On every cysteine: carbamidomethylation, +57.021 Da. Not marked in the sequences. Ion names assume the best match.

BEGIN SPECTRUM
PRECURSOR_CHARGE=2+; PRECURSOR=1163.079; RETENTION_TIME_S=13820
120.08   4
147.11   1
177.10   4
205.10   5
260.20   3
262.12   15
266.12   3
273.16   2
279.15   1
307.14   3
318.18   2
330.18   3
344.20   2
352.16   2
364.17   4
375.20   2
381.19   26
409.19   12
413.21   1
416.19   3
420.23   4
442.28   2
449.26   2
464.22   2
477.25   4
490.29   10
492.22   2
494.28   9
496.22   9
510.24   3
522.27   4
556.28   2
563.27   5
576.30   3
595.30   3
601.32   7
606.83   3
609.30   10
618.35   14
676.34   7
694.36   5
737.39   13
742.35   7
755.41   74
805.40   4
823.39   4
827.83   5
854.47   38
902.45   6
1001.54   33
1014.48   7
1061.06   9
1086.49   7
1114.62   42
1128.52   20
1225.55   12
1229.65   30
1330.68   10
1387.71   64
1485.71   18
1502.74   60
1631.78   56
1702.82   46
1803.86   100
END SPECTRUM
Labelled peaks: imm. F 120.08; y1 147.11; a2 177.10; b2 205.10; y2 260.20; b3 262.12; internal HQ 266.12; internal GFI 318.18; internal FGF 352.16; a4 381.19; b4 409.19; y4 490.29; a5 494.28; internal HQTE 496.22; b5 522.27; y5-NH3 601.32; y5 618.35; b7-H2O 676.34; b7 694.36; y6-H2O 737.39; y6 755.41; b8-H2O 805.40; b8 823.39; y7 854.47; y16++ 902.45; y8 1001.54; y9 1114.62; y10 1229.65; y11 1330.68; y12 1387.71; y13-NH3 1485.71; y13 1502.74; y14 1631.78; y15 1702.82; y16 1803.86
Call: GFGFITAEDGTDLFVHQTEIK, probability 99%
Formula: C106H157N25O34 | Monoisotopic mass: 2324.1325 Da

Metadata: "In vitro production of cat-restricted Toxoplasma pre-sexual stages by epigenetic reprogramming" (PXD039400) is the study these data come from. Species in the dataset: Homo sapiens and Toxoplasma gondii RH. Sample details: strain: RH AP2XII-1 mAID / AP2XI-2 mAID; material: infected human foreskin fibroblast cells; genotype: AP2XII-1 and AP2XI-2 conditional double knockdown (auxin-inducible degron); treatment: indole-3-acetic acid (AP2 depletion); time: 48 h; medium: DMEM with 10% fetal bovine serum. Digestion protease: trypsin. Acquisition was done on Q Exactive HF.